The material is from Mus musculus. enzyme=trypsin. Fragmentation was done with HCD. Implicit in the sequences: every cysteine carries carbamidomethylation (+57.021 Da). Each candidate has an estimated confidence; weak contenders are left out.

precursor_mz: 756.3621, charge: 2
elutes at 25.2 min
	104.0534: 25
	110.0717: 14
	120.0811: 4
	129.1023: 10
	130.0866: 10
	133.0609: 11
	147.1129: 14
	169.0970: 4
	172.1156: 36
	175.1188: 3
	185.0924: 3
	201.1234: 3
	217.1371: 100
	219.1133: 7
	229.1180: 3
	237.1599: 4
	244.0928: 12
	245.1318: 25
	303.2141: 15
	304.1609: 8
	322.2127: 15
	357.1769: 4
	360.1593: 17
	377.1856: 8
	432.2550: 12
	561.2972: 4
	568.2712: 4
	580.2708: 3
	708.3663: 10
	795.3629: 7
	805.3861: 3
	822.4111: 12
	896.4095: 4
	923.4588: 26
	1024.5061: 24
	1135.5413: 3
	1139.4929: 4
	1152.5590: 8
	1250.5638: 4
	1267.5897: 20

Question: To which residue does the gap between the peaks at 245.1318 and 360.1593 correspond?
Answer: The gap amounts to 115.0275; the matching residue is aspartate (D) at residue mass 115.0269.

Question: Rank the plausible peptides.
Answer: MLDQTTNFEERK
Assignment confidence: secure

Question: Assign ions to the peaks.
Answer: 217.1371 = a2, 923.4588 = y7, 104.0534 = imm(M), 245.1318 = b2, 1024.5061 = y8, 1267.5897 = y10, 360.1593 = b3, 303.2141 = y2, 147.1129 = y1, 822.4111 = y6, 244.0928 = DQ internal, 432.2550 = y3, 708.3663 = y5, 129.1023 = y1-H2O, 130.0866 = y1-NH3, 1152.5590 = y9, 561.2972 = y4, 1250.5638 = y10-NH3, 120.0811 = imm(F), 568.2712 = y9-NH3 2+, 357.1769 = LDQ internal, 229.1180 = LD internal, 1135.5413 = y9-NH3, 805.3861 = y6-NH3, 201.1234 = LD-CO internal

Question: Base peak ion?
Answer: The ion a2 accounts for m/z 217.1371: the first 2 residues (ML), charge 1+, minus CO.

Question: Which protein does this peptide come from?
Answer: Smoothelin (Smtn, Q921U8), residues 593 to 604.

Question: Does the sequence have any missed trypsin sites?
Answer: 1, namely after R11.

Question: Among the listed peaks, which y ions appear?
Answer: y1, y2, y3, y4, y5, y6, y7, y8, y9 and y10.